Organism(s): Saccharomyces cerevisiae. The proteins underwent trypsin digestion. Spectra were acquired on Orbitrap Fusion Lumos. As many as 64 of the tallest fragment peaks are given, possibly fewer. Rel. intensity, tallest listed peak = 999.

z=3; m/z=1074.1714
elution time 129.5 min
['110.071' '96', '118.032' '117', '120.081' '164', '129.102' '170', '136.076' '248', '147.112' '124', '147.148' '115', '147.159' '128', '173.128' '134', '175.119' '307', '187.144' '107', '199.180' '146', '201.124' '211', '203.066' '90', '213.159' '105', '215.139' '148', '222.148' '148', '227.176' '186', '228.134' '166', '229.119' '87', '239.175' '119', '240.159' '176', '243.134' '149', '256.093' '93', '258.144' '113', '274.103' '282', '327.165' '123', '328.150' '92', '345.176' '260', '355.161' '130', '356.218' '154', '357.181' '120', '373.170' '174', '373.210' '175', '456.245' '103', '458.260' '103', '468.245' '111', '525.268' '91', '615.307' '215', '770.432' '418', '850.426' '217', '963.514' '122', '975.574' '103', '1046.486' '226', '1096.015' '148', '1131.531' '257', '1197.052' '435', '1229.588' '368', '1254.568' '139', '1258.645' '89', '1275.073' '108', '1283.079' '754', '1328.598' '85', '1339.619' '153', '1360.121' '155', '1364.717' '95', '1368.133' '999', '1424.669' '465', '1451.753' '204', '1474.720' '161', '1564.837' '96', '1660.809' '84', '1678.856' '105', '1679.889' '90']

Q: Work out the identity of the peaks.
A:
* 175.119 = y1
* 770.432 = y5
* 1229.588 = y9
* 1046.486 = y16++
* 1096.015 = y17++
* 1131.531 = y18++
* 1197.052 = y19++
* 1254.568 = y20++
* 1283.079 = y21++
* 1339.619 = y22++
* 1368.133 = y23++
* 1424.669 = y24++
* 203.066 = b2
* 274.103 = b3
* 373.170 = b4
* 256.093 = b3-H2O
* 355.161 = b4-H2O
* 468.245 = b5-H2O
* 525.268 = b6-H2O
* 345.176 = a4
* 213.159 = internal-VL
* 228.134 = internal-NL
* 120.081 = immonium F
* 136.076 = immonium Y

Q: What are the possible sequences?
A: SN(deam)AVLGLGDMAVC(cam)FNNLVDENTDYLYRR
Reliability: firm

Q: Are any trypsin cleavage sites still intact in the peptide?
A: missed=1; after R27.